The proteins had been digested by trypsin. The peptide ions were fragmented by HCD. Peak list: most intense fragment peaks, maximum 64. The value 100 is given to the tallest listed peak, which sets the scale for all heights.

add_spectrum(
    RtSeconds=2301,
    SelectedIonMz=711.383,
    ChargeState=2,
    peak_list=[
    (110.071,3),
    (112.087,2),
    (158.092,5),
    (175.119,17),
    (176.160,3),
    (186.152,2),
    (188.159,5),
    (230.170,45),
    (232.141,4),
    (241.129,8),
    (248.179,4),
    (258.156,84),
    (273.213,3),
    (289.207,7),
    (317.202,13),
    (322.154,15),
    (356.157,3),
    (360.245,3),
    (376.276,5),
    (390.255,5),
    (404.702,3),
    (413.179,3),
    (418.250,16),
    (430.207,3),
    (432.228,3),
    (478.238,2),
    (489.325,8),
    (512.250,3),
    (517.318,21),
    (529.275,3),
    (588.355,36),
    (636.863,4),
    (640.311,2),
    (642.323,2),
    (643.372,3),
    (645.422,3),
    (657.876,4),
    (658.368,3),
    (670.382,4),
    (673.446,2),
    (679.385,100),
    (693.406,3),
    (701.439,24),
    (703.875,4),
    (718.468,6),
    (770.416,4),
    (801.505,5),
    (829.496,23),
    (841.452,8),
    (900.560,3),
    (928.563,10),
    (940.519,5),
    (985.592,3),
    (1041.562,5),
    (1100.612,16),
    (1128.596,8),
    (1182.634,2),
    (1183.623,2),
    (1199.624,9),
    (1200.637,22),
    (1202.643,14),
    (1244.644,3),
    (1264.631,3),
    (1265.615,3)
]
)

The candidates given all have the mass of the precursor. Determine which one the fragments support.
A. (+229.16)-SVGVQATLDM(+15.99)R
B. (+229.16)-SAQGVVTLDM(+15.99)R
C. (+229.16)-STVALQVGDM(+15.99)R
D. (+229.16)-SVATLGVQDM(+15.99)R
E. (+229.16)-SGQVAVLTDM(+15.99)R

(+229.16)-STVALQVGDM(+15.99)R, option C. How many b and y ions match? 5 for A, 5 for B, 11 for C, 7 for D and 5 for E.

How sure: 99%
Identified fragments: 679.39 (prec-CH4SO^2+); 258.16 (y2-CH4SO); 230.17 (whole tag); 588.36 (b4); 701.44 (b5); 829.50 (b6); 517.32 (b3); 175.12 (y1); 418.25 (b2); 1100.61 (b9); 322.15 (y2); 317.20 (b1); 928.56 (b7); 841.45 (y8-CH4SO); 489.33 (a3); 289.21 (a1); 1041.56 (y10-CH4SO); 801.51 (a6); 390.26 (a2); 940.52 (y9-CH4SO); 158.09 (y1-NH3); 770.42 (y7-CH4SO); 985.59 (b8); 529.28 (y5-CH4SO); 430.21 (y4-CH4SO); 673.45 (a5); 112.09 (imm(R-NH3))